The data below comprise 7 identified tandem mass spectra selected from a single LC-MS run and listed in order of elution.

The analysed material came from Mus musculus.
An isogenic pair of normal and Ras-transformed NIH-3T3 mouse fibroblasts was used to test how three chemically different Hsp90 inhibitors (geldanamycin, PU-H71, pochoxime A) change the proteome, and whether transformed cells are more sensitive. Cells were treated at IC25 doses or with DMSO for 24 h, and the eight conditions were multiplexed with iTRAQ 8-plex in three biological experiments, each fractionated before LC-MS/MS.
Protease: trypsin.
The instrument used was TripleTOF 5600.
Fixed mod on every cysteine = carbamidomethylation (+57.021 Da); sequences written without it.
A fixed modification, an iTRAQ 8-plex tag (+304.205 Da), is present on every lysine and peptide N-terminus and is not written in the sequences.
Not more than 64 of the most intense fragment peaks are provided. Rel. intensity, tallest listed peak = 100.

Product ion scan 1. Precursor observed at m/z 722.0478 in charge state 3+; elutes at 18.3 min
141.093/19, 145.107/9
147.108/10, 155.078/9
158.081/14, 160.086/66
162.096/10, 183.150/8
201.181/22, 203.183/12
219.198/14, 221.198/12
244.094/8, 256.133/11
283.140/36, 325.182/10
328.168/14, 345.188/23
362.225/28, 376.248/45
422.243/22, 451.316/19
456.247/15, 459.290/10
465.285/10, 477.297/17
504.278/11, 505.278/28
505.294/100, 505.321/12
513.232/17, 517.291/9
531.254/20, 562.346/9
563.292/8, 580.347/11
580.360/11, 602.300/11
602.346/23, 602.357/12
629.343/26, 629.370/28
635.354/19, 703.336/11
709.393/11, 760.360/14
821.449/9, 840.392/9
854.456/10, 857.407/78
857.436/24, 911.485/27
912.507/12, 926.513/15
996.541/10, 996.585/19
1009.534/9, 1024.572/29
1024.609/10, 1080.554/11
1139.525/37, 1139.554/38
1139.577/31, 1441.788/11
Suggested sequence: AEPPLNASAGDQEEK
Conf.: 99%
Could also be: nothing close
Molecular formula: C78[13C]14H150N24[15N]2O33
Mass error: -2.5 ppm
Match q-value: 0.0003
Assignments:
141.093/19 <?>, 145.107/9 <?>
147.108/10 <?>, 155.078/9 <?>
158.081/14 <?>, 160.086/66 <?>
162.096/10 <?>, 183.150/8 <?>
201.181/22 <?>, 203.183/12 <?>
219.198/14 <?>, 221.198/12 <?>
244.094/8 <int. AGD>, 256.133/11 <?>
283.140/36 <?>, 325.182/10 <?>
328.168/14 <?>, 345.188/23 <?>
362.225/28 <?>, 376.248/45 <b1>
422.243/22 <?>, 451.316/19 <y1>
456.247/15 <?>, 459.290/10 <?>
465.285/10 <?>, 477.297/17 <a2>
504.278/11 <?>, 505.278/28 <?>
505.294/100 <b2>, 505.321/12 <?>
513.232/17 <?>, 517.291/9 <?>
531.254/20 <?>, 562.346/9 <y2-18>
563.292/8 <?>, 580.347/11 <?>
580.360/11 <y2>, 602.300/11 <?>
602.346/23 <b3>, 602.357/12 <?>
629.343/26 <?>, 629.370/28 <?>
635.354/19 <?>, 703.336/11 <?>
709.393/11 <y3>, 760.360/14 <?>
821.449/9 <?>, 840.392/9 <?>
854.456/10 <?>, 857.407/78 <?>
857.436/24 <?>, 911.485/27 <?>
912.507/12 <?>, 926.513/15 <b6>
996.541/10 <?>, 996.585/19 <?>
1009.534/9 <?>, 1024.572/29 <?>
1024.609/10 <?>, 1080.554/11 <y7>
1139.525/37 <?>, 1139.554/38 <?>
1139.577/31 <?>, 1441.788/11 <?>

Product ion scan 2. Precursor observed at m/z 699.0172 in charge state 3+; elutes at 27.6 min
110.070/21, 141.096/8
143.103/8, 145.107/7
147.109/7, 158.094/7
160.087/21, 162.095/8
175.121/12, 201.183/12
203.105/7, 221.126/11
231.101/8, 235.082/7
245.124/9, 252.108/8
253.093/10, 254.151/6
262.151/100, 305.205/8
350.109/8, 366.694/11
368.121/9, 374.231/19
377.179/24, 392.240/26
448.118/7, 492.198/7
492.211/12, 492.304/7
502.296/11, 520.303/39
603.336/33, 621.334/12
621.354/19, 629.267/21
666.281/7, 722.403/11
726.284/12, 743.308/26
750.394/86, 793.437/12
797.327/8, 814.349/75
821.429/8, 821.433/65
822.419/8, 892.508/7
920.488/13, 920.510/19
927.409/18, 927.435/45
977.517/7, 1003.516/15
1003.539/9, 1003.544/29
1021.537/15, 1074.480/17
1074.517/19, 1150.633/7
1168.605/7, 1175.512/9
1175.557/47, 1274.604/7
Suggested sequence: SQTEAVTFLANHDDSR
Conf.: 99%
Could also be: nothing close
Molecular formula: C81[13C]7H139N26[15N]O32
Mass error: +0.6 ppm
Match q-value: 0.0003
Assignments:
110.070/21 <H immonium>, 141.096/8 <?>
143.103/8 <?>, 145.107/7 <?>
147.109/7 <?>, 158.094/7 <y1-17>
160.087/21 <?>, 162.095/8 <?>
175.121/12 <y1>, 201.183/12 <?>
203.105/7 <?>, 221.126/11 <?>
231.101/8 <?>, 235.082/7 <?>
245.124/9 <y2-17>, 252.108/8 <int. NH>
253.093/10 <int. HD>, 254.151/6 <?>
262.151/100 <y2>, 305.205/8 <?>
350.109/8 <?>, 366.694/11 <?>
368.121/9 <int. HDD>, 374.231/19 <?>
377.179/24 <y3>, 392.240/26 <b1>
448.118/7 <?>, 492.198/7 <y4>
492.211/12 <?>, 492.304/7 <a2>
502.296/11 <b2-18>, 520.303/39 <b2>
603.336/33 <b3-18>, 621.334/12 <?>
621.354/19 <b3>, 629.267/21 <y5>
666.281/7 <?>, 722.403/11 <a4>
726.284/12 <y6-17>, 743.308/26 <y6>
750.394/86 <b4>, 793.437/12 <a5>
797.327/8 <y7-17>, 814.349/75 <y7>
821.429/8 <b5>, 821.433/65 <?>
822.419/8 <?>, 892.508/7 <a6>
920.488/13 <?>, 920.510/19 <b6>
927.409/18 <?>, 927.435/45 <y8>
977.517/7 <?>, 1003.516/15 <?>
1003.539/9 <b7-18>, 1003.544/29 <?>
1021.537/15 <b7>, 1074.480/17 <y9>
1074.517/19 <?>, 1150.633/7 <?>
1168.605/7 <b8>, 1175.512/9 <?>
1175.557/47 <y10>, 1274.604/7 <y11>

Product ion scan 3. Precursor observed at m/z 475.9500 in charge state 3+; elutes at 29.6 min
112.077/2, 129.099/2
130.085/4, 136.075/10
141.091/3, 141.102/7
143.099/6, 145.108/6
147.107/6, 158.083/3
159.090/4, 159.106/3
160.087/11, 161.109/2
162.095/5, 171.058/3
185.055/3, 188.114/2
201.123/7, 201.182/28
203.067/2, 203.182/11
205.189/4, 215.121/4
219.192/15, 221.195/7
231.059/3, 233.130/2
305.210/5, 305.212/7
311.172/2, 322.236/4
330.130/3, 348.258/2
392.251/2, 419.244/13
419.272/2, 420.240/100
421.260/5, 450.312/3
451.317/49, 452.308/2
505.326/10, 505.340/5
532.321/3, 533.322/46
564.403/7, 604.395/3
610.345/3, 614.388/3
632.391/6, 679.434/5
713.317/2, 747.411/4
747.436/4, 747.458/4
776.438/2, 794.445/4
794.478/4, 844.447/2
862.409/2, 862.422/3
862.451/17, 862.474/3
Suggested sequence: DLVDDLK
Conf.: 99%
Could also be: nothing close
Molecular formula: C49[13C]14H108N14[15N]2O20
Mass error: -3.8 ppm
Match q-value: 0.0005
Assignments:
112.077/2 <?>, 129.099/2 <?>
130.085/4 <?>, 136.075/10 <?>
141.091/3 <?>, 141.102/7 <?>
143.099/6 <?>, 145.108/6 <?>
147.107/6 <?>, 158.083/3 <?>
159.090/4 <?>, 159.106/3 <?>
160.087/11 <?>, 161.109/2 <?>
162.095/5 <?>, 171.058/3 <?>
185.055/3 <?>, 188.114/2 <?>
201.123/7 <?>, 201.182/28 <?>
203.067/2 <int. DD-28>, 203.182/11 <?>
205.189/4 <?>, 215.121/4 <?>
219.192/15 <?>, 221.195/7 <?>
231.059/3 <int. DD>, 233.130/2 <?>
305.210/5 <?>, 305.212/7 <tag ion>
311.172/2 <?>, 322.236/4 <?>
330.130/3 <int. VDD>, 348.258/2 <?>
392.251/2 <a1>, 419.244/13 <?>
419.272/2 <?>, 420.240/100 <b1>
421.260/5 <?>, 450.312/3 <?>
451.317/49 <y1>, 452.308/2 <?>
505.326/10 <a2>, 505.340/5 <?>
532.321/3 <?>, 533.322/46 <b2>
564.403/7 <y2>, 604.395/3 <a3>
610.345/3 <?>, 614.388/3 <b3-18>
632.391/6 <b3>, 679.434/5 <y3>
713.317/2 <?>, 747.411/4 <b4>
747.436/4 <?>, 747.458/4 <?>
776.438/2 <y4-18>, 794.445/4 <y4>
794.478/4 <?>, 844.447/2 <b5-18>
862.409/2 <?>, 862.422/3 <?>
862.451/17 <b5>, 862.474/3 <?>

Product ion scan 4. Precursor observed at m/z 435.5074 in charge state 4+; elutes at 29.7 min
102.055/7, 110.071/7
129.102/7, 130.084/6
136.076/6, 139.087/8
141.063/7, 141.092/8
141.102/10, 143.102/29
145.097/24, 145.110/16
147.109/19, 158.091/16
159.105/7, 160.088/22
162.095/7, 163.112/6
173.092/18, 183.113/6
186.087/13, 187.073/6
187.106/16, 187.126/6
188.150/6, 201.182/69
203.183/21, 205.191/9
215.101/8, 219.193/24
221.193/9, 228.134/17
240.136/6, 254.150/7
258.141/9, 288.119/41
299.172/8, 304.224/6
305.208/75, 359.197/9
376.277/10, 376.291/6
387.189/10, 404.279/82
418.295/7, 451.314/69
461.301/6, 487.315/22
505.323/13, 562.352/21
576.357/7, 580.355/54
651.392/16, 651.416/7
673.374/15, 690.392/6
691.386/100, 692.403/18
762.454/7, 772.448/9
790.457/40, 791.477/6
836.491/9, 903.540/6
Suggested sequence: VTADVINAAEK
Conf.: 99%
Could also be: nothing close
Molecular formula: C62[13C]14H131N19[15N]2O24
Mass error: -4.7 ppm
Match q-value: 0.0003
Assignments:
102.055/7 <E immonium>, 110.071/7 <?>
129.102/7 <?>, 130.084/6 <?>
136.076/6 <?>, 139.087/8 <?>
141.063/7 <?>, 141.092/8 <?>
141.102/10 <?>, 143.102/29 <?>
145.097/24 <int. TA-28>, 145.110/16 <?>
147.109/19 <?>, 158.091/16 <int. NA-28>
159.105/7 <?>, 160.088/22 <?>
162.095/7 <?>, 163.112/6 <?>
173.092/18 <int. TA>, 183.113/6 <?>
186.087/13 <int. NA>, 187.073/6 <?>
187.106/16 <int. DV-28>, 187.126/6 <?>
188.150/6 <?>, 201.182/69 <?>
203.183/21 <?>, 205.191/9 <?>
215.101/8 <int. DV>, 219.193/24 <?>
221.193/9 <?>, 228.134/17 <int. IN>
240.136/6 <?>, 254.150/7 <?>
258.141/9 <?>, 288.119/41 <?>
299.172/8 <?>, 304.224/6 <?>
305.208/75 <tag ion>, 359.197/9 <?>
376.277/10 <a1>, 376.291/6 <?>
387.189/10 <?>, 404.279/82 <b1>
418.295/7 <?>, 451.314/69 <y1>
461.301/6 <?>, 487.315/22 <b2-18>
505.323/13 <b2>, 562.352/21 <y2-18>
576.357/7 <b3>, 580.355/54 <y2>
651.392/16 <y3>, 651.416/7 <?>
673.374/15 <b4-18>, 690.392/6 <?>
691.386/100 <b4>, 692.403/18 <?>
762.454/7 <a5>, 772.448/9 <b5-18>
790.457/40 <b5>, 791.477/6 <?>
836.491/9 <?>, 903.540/6 <b6>

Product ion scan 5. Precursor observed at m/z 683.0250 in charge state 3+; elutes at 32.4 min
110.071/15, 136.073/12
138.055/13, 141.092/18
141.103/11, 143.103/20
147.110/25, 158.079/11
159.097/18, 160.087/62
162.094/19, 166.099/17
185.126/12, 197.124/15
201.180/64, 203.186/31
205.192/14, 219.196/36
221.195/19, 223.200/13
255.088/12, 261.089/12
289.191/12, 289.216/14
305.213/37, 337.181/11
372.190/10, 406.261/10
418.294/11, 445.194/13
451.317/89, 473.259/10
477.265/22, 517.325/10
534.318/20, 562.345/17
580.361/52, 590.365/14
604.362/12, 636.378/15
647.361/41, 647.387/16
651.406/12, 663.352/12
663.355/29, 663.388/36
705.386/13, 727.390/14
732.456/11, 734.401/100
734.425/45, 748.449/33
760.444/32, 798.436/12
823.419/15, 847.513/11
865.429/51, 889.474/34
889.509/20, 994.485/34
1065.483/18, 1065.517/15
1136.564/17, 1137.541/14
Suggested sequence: TQEAMEAALAM[+15.9949]EK
Conf.: 99%
Could also be: nothing close
Molecular formula: C72[13C]14H147N21[15N]2O29S2
Mass error: -2.7 ppm
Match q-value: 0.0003
Assignments:
110.071/15 <?>, 136.073/12 <?>
138.055/13 <?>, 141.092/18 <?>
141.103/11 <?>, 143.103/20 <?>
147.110/25 <?>, 158.079/11 <?>
159.097/18 <?>, 160.087/62 <?>
162.094/19 <?>, 166.099/17 <?>
185.126/12 <?>, 197.124/15 <?>
201.180/64 <?>, 203.186/31 <?>
205.192/14 <?>, 219.196/36 <?>
221.195/19 <?>, 223.200/13 <?>
255.088/12 <?>, 261.089/12 <?>
289.191/12 <?>, 289.216/14 <?>
305.213/37 <tag ion>, 337.181/11 <?>
372.190/10 <?>, 406.261/10 <b1>
418.294/11 <?>, 445.194/13 <?>
451.317/89 <y1>, 473.259/10 <?>
477.265/22 <?>, 517.325/10 <?>
534.318/20 <b2>, 562.345/17 <y2-18>
580.361/52 <y2>, 590.365/14 <?>
604.362/12 <?>, 636.378/15 <?>
647.361/41 <?>, 647.387/16 <?>
651.406/12 <?>, 663.352/12 <?>
663.355/29 <b3>, 663.388/36 <?>
705.386/13 <?>, 727.390/14 <y3>
732.456/11 <?>, 734.401/100 <b4>
734.425/45 <?>, 748.449/33 <?>
760.444/32 <?>, 798.436/12 <y4>
823.419/15 <?>, 847.513/11 <y5-64>
865.429/51 <b5>, 889.474/34 <?>
889.509/20 <?>, 994.485/34 <b6>
1065.483/18 <?>, 1065.517/15 <b7>
1136.564/17 <b8>, 1137.541/14 <?>

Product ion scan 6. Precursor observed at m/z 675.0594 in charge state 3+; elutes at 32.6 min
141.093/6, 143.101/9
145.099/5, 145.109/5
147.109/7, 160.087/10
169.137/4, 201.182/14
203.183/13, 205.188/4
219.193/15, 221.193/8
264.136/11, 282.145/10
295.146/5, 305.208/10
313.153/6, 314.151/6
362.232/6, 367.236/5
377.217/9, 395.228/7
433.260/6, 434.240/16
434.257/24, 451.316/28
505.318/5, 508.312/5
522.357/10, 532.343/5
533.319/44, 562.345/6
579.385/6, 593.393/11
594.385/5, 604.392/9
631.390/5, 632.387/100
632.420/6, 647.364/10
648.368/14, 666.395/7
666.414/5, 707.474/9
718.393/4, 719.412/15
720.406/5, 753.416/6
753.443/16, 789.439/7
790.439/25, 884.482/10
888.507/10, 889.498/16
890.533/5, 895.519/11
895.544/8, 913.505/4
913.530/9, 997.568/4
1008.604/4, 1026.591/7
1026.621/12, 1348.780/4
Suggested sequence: EVVPPSIIMSSQK
Conf.: 99%
Could also be: nothing close
Molecular formula: C76[13C]14H155N21[15N]2O26S
Mass error: -4.0 ppm
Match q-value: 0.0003
Assignments:
141.093/6 <?>, 143.101/9 <?>
145.099/5 <?>, 145.109/5 <?>
147.109/7 <?>, 160.087/10 <?>
169.137/4 <?>, 201.182/14 <?>
203.183/13 <?>, 205.188/4 <?>
219.193/15 <?>, 221.193/8 <?>
264.136/11 <int. PPS-18>, 282.145/10 <int. PPS>
295.146/5 <?>, 305.208/10 <?>
313.153/6 <?>, 314.151/6 <?>
362.232/6 <?>, 367.236/5 <?>
377.217/9 <y4(2+)>, 395.228/7 <int. PPSI>
433.260/6 <?>, 434.240/16 <?>
434.257/24 <b1>, 451.316/28 <y1>
505.318/5 <?>, 508.312/5 <int. PPSII>
522.357/10 <?>, 532.343/5 <?>
533.319/44 <b2>, 562.345/6 <y2-17>
579.385/6 <y2>, 593.393/11 <?>
594.385/5 <?>, 604.392/9 <a3>
631.390/5 <?>, 632.387/100 <b3>
632.420/6 <?>, 647.364/10 <?>
648.368/14 <?>, 666.395/7 <?>
666.414/5 <y3>, 707.474/9 <?>
718.393/4 <?>, 719.412/15 <?>
720.406/5 <?>, 753.416/6 <?>
753.443/16 <y4>, 789.439/7 <?>
790.439/25 <?>, 884.482/10 <y5>
888.507/10 <?>, 889.498/16 <?>
890.533/5 <?>, 895.519/11 <b6-18>
895.544/8 <?>, 913.505/4 <?>
913.530/9 <b6>, 997.568/4 <y6>
1008.604/4 <b7-18>, 1026.591/7 <?>
1026.621/12 <b7>, 1348.780/4 <?>
Probable co-eluting peptide: GAVDAAVPTNIIAAK, charge 3, m/z 673.74; its peaks: y2 522.357, b3 532.343, y3 593.393, b4 647.364, b6 789.439, b7 888.507

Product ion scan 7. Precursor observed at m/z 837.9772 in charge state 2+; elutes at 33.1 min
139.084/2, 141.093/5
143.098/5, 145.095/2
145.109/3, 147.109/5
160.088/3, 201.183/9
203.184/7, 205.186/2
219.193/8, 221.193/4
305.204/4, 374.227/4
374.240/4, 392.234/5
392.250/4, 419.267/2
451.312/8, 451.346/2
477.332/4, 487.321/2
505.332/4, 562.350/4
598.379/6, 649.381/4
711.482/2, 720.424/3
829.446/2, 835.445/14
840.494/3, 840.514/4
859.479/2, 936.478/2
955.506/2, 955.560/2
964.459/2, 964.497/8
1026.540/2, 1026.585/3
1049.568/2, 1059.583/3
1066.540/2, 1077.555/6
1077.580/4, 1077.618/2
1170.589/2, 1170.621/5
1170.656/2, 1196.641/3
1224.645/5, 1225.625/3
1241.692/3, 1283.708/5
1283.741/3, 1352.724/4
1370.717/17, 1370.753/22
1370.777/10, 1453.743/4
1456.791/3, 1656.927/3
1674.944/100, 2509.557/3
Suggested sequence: SLGSADELFK
Conf.: 99%
Could also be: nothing close
Molecular formula: C61[13C]14H123N17[15N]2O23
Mass error: -3.1 ppm
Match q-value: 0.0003
Assignments:
139.084/2 <?>, 141.093/5 <?>
143.098/5 <?>, 145.095/2 <?>
145.109/3 <?>, 147.109/5 <?>
160.088/3 <?>, 201.183/9 <?>
203.184/7 <?>, 205.186/2 <?>
219.193/8 <?>, 221.193/4 <?>
305.204/4 <?>, 374.227/4 <?>
374.240/4 <?>, 392.234/5 <?>
392.250/4 <b1>, 419.267/2 <?>
451.312/8 <y1>, 451.346/2 <?>
477.332/4 <a2>, 487.321/2 <b2-18>
505.332/4 <b2>, 562.350/4 <b3>
598.379/6 <y2>, 649.381/4 <b4>
711.482/2 <y3>, 720.424/3 <b5>
829.446/2 <?>, 835.445/14 <b6>
840.494/3 <?>, 840.514/4 <y4>
859.479/2 <?>, 936.478/2 <?>
955.506/2 <?>, 955.560/2 <?>
964.459/2 <?>, 964.497/8 <b7>
1026.540/2 <?>, 1026.585/3 <y6>
1049.568/2 <?>, 1059.583/3 <b8-18>
1066.540/2 <?>, 1077.555/6 <?>
1077.580/4 <b8>, 1077.618/2 <?>
1170.589/2 <?>, 1170.621/5 <y8>
1170.656/2 <?>, 1196.641/3 <?>
1224.645/5 <b9>, 1225.625/3 <?>
1241.692/3 <?>, 1283.708/5 <y9>
1283.741/3 <?>, 1352.724/4 <?>
1370.717/17 <?>, 1370.753/22 <?>
1370.777/10 <?>, 1453.743/4 <?>
1456.791/3 <?>, 1656.927/3 <?>
1674.944/100 <?>, 2509.557/3 <?>